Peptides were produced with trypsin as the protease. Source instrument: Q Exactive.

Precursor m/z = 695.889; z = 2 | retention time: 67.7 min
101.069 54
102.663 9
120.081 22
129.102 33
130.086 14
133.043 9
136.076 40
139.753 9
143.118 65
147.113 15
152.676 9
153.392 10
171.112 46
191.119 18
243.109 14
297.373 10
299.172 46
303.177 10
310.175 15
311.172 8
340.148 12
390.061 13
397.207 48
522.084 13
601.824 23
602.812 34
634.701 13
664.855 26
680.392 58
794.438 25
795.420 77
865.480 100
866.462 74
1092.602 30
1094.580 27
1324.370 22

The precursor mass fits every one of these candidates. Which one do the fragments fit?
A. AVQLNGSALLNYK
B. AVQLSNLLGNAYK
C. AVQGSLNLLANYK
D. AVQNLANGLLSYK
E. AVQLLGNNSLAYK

Answer: D

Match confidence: confident
Peak labels:
ion	m/z
immonium Q	101.069
y1-H2O	129.102
y1-NH3	130.086
immonium Y	136.076
a2	143.118
y1	147.113
b2	171.112
int. QN	243.109
b3	299.172
y2	310.175
y3	397.207
y11-H2O^2	601.824
y6	680.392
y7	794.438
y8	865.480
y10	1092.602